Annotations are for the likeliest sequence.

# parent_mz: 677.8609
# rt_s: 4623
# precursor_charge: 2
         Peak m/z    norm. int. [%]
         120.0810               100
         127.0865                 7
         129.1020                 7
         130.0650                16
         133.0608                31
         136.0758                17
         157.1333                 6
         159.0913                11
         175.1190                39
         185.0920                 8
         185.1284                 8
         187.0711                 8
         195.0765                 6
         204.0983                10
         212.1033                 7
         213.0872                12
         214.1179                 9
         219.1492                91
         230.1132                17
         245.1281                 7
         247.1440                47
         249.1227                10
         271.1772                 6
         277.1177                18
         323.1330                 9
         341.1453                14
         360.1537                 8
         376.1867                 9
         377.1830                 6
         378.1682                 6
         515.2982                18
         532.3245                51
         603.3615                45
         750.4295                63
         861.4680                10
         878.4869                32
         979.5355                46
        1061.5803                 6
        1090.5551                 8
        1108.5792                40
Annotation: 120.0810 [F immonium]; 175.1190 [y1]; 212.1033 [int TQ-18]; 219.1492 [a2]; 230.1132 [int TQ]; 245.1281 [int PF]; 247.1440 [b2]; 249.1227 [int FE-28]; 271.1772 [y2-17]; 277.1177 [int FE]; 360.1537 [int FET-18]; 376.1867 [b3]; 377.1830 [int TQF]; 378.1682 [int FET]; 515.2982 [y4-17]; 532.3245 [y4]; 603.3615 [y5]; 750.4295 [y6]; 861.4680 [y7-17]; 878.4869 [y7]; 979.5355 [y8]; 1108.5792 [y9]
Proposed peptide: VFETQFAPFLR (high)
Mods: none; Elemental formula: C66H95N15O16; Calculated monoisotopic mass: 1353.7081 Da; Cleavages seen: 7 of 10; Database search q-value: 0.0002; Source protein: 26S proteasome non-ATPase regulatory subunit 12 (PTSG_08038, F2UHT8); Protein positions: 314-324; Protein's organism: Salpingoeca rosetta; Measured neutral mass: 1353.707 Da; Order not shown by the fragments: V1-F2, P8-L10

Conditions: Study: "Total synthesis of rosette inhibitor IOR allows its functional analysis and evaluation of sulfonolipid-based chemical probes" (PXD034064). enzyme=trypsin.